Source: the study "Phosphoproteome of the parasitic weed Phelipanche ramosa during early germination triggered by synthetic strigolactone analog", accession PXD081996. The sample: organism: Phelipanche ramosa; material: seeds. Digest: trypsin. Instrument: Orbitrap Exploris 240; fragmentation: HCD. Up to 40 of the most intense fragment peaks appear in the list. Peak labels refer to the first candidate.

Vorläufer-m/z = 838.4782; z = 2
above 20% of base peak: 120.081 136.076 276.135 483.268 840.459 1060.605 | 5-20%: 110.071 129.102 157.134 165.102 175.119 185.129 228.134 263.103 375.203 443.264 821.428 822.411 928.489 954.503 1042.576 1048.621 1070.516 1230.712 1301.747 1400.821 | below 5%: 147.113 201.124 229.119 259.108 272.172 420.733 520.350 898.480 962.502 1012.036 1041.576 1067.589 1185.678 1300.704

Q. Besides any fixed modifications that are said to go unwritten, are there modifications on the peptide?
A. No modification to report.

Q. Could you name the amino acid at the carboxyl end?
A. It is lysine (K).

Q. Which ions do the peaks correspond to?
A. 147.113 -> y1+ +K | 520.350 -> y4+ +FII | 1060.605 -> y9+ | 1230.712 -> y11+ +GL | 1301.747 -> y12+ +A | 1400.821 -> y13+ +V | 276.135 -> b2+ +FQ | 375.203 -> b3+ +V | 928.489 -> b9+ | 1041.576 -> b10+ +I | 129.102 -> y1-H2O+ | 259.108 -> b2-NH3+ | 228.134 -> internal VAG | 120.081 -> immonium F | 1042.576 -> b10+ isotope

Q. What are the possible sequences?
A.
1. FQVAGLPTNIDFIIK (0.99)

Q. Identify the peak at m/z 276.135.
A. The peak at m/z 276.135 belongs to b2+, i.e. the first 2 residues (FQ), charge 1+.

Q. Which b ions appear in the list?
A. b2, b3, b9 and b10.

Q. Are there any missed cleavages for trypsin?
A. None.

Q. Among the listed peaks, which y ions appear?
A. y1, y4, y9, y11, y12 and y13.